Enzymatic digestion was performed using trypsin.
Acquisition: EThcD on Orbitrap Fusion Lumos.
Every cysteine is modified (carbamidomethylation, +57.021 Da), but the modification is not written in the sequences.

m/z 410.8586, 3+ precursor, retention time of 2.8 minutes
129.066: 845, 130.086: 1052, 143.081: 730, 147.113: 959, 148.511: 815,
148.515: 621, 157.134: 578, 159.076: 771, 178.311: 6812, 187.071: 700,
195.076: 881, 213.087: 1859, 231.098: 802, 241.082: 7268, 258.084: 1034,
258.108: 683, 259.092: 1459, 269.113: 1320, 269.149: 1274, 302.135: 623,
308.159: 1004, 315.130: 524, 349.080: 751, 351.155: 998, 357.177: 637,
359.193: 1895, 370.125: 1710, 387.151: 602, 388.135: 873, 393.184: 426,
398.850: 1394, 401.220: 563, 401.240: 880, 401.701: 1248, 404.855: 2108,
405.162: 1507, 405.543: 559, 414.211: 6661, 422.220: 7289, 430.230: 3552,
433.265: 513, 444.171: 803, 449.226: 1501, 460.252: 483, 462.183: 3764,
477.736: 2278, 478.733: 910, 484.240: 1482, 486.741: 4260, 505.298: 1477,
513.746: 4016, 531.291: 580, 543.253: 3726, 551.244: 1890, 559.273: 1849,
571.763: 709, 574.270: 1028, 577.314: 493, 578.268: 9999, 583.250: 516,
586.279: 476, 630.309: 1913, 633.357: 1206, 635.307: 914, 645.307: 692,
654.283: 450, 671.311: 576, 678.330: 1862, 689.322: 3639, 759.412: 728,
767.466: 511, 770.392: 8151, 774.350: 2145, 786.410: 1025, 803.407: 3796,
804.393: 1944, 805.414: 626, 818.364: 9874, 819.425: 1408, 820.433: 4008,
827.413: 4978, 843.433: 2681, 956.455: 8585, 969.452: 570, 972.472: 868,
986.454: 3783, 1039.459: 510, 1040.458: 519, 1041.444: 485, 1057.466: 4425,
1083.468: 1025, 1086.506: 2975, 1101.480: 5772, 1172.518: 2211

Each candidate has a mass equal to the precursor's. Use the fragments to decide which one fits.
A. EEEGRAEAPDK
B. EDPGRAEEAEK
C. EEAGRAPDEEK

Best fit: A
Matched b, y, c and z ions: 25 for A, 4 for B and 10 for C.

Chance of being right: 99%
Assignments:
m/z 818.364: c7
m/z 956.455: z9
m/z 770.392: z7
m/z 422.220: y8^2+
m/z 241.082: b2-18
m/z 414.211: z4
m/z 1101.480: c10
m/z 827.413: z8
m/z 486.741: y9^2+
m/z 986.454: c9
m/z 462.183: c4
m/z 543.253: z5
m/z 689.322: c6
m/z 430.230: y4
m/z 1086.506: z10+1
m/z 843.433: y8
m/z 477.736: y9-18^2+
m/z 404.855: prec-18^3+
m/z 630.309: y6
m/z 359.193: y3
m/z 551.244: c10^2+
m/z 213.087: PD internal
m/z 559.273: y5
m/z 370.125: b3-18
m/z 405.162: c3
m/z 259.092: b2
m/z 130.086: y1-17
m/z 786.410: y7
m/z 147.113: y1
m/z 478.733: z9^2+
m/z 388.135: b3
m/z 972.472: y9
m/z 231.098: a2
m/z 159.076: EG-28 internal
m/z 187.071: EG internal
m/z 583.250: b5-18
m/z 654.283: b6-18